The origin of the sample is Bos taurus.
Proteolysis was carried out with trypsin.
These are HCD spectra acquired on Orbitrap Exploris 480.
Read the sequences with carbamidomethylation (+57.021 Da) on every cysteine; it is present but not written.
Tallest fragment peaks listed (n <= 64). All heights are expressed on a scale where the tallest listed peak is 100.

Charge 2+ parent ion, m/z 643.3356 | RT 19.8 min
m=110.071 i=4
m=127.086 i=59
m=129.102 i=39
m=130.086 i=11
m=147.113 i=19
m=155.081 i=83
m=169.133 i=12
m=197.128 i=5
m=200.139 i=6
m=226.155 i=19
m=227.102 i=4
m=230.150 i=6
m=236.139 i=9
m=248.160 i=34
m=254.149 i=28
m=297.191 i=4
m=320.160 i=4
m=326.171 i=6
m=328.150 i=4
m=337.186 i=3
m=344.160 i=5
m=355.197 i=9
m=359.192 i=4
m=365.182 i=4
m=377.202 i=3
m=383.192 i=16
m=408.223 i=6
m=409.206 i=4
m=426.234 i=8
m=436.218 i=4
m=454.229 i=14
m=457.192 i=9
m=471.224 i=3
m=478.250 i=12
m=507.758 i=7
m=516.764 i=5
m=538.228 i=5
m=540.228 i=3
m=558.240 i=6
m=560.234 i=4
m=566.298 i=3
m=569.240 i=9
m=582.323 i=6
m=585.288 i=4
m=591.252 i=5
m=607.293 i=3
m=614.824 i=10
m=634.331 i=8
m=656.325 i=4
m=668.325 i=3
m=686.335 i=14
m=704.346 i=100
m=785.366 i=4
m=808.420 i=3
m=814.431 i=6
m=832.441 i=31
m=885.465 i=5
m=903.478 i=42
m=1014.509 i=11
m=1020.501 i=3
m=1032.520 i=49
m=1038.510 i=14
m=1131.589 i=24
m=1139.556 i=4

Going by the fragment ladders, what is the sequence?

A precursor at m/z 643.3356 with charge 2+ means a neutral mass of 1284.657 Da.

y series | from C-terminus | start H2O + H+ (19.018):
y1 147.113: +128.095 = K
y2 248.160: +101.047 = T
y3 377.202: +129.042 = E
y4 478.250: +101.048 = T
y5 607.293: +129.043 = E
y6 704.346: +97.053 = P
y7 832.441: +128.095 = K
y8 903.478: +71.037 = A
y9 1032.520: +129.042 = E
y10 1131.589: +99.069 = V
The last y ion falls 154.07 short of MH+, which corresponds to a gap that could be G + P

b ions in order from the N-terminus, measured from a proton (1.007):
b2 155.081: +154.074 = a gap that could be G + P
b3 254.149: +99.068 = V
b4 383.192: +129.043 = E
b5 454.229: +71.037 = A
b6 582.323: +128.094 = K
b8 808.420: +226.097 = a gap that could be E + P
b10 1038.510: +230.090 = a gap that could be E + T, or M + V
b11 1139.556: +101.046 = T
Spacing between the final b ion and MH+ minus water: 128.10 = K

Partial sequence: <gap 154.074>VEAKPETETK.

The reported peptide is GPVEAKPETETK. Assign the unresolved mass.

154.074: GP, 154.074 by calculation
Total: 1284.656 Da calculated, 1284.657 Da from the precursor.

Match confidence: confident, 99%
Identified fragments: 704.346 [y6] | 155.081 [b2] | 127.086 [a2] | 1032.520 [y9] | 903.478 [y8] | 129.102 [y1-H2O] | 248.160 [y2] | 832.441 [y7] | 254.149 [b3] | 1131.589 [y10] | 147.113 [y1] | 226.155 [a3] | 383.192 [b4] | 686.335 [y6-H2O] | 1038.510 [b10] | 454.229 [b5] | 478.250 [y4] | 169.133 [int(PV-CO)] | 1014.509 [y9-H2O] | 130.086 [y1-NH3] | 614.824 [y11++] | 457.192 [int(PETE)] | 236.139 [b3-H2O] | 355.197 [a4] | 634.331 [prec-H2O++] | 426.234 [a5] | 507.758 [y9-H2O++] | 326.171 [int(PVE)] | 230.150 [y2-H2O] | 558.240 [int(PETET)] | 582.323 [b6] | 200.139 [int(AK)] | 814.431 [y7-H2O] | 197.128 [int(PV)] | 344.160 [y6-NH3++] | 885.465 [y8-H2O] | 516.764 [y9++] | 365.182 [b4-H2O] | 359.192 [y3-H2O] | 1139.556 [b11] | 328.150 [int(PET)] | 297.191 [int(AKP)] | 227.102 [int(PE)] | 436.218 [b5-H2O] | 377.202 [y3] | 808.420 [b8] | 566.298 [y10++] | 607.293 [y5] | 1020.501 [b10-H2O]